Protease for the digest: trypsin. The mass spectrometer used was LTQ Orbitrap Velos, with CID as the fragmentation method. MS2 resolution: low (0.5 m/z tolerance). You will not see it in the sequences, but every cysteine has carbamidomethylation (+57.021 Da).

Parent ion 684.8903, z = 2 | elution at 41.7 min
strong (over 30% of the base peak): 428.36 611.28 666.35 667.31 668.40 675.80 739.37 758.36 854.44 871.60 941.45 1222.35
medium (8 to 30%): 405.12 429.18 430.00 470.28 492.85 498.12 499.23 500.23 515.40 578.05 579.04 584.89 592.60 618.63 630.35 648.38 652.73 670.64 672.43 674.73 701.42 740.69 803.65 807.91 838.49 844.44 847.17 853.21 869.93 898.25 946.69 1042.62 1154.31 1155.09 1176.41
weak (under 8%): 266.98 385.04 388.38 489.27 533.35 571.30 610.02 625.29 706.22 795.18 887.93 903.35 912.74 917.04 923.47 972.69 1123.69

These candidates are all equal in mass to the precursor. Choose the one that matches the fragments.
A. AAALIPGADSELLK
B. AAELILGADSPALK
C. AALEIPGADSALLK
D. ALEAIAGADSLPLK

B - AAELILGADSPALK.

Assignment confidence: 99%
What each peak is: 428.36 -> y4, 515.40 -> y5 +S, 630.35 -> y6 +D, 701.42 -> y7 +A, 758.36 -> y8 +G, 871.60 -> y9 +L, 492.85 -> y10++ +I, 385.04 -> b4, 498.12 -> b5 +I, 611.28 -> b6 +L, 739.37 -> b8 +GA, 854.44 -> b9 +D, 941.45 -> b10 +S, 923.47 -> b10-H2O, 470.28 -> a5, 675.80 -> parent-H2O++, 429.18 -> y4 isotope